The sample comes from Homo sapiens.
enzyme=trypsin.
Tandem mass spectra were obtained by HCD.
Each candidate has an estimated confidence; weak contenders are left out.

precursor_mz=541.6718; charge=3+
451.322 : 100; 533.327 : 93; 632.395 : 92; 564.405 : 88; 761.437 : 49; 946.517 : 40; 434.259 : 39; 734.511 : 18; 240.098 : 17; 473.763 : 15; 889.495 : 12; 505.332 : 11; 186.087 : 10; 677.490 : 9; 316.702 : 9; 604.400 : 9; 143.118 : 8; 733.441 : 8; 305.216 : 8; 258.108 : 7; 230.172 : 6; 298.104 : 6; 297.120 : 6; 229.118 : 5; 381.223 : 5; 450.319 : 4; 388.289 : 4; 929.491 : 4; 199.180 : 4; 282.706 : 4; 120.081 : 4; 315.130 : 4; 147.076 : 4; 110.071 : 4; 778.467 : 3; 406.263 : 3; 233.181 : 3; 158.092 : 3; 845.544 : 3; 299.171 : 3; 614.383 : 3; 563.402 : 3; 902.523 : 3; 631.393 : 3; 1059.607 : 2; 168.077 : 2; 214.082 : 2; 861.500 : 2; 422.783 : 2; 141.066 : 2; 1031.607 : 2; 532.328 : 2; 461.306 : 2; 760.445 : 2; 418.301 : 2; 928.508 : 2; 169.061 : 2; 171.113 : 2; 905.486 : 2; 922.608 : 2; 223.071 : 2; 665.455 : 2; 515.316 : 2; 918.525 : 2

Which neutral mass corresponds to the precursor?
1621.994 Da, where the mass equals 3 times (m/z − 1.00728).

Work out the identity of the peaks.
- y1+ +K[TMTpro], 451.32
- y2+ +L, 564.41
- y2++, 282.71
- y3+ +L, 677.49
- y4+ +G, 734.51
- b1+ +[TMTpro]-E, 434.26
- b2+ +V, 533.33
- b3+ +V, 632.40
- b4+ +E, 761.44
- b5+ +Q, 889.50
- b6+ +G, 946.52
- b7+ +L, 1059.61
- y5-NH3+, 845.54
- b2-H2O+, 515.32
- b3-H2O+, 614.38
- b6-H2O+, 928.51
- b6-NH3+, 929.49
- a1+, 406.26
- a2+, 505.33
- a3+, 604.40
- a4+, 733.44
- a5+, 861.50
- a6+, 918.53
- a7+, 1031.61
- int GL-CO, 143.12
- int QG-CO, 158.09
- int GL, 171.11
- int QG, 186.09
- int VE, 229.12
- int EQ-H2O, 240.10
- int EQ, 258.11
- int EQG-H2O, 297.12
- int QGL, 299.17
- int EQG, 315.13
- cleaved tag, 305.22

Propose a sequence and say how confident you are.
[TMTpro]-EVVEQGLLK[TMTpro]
How sure: 99%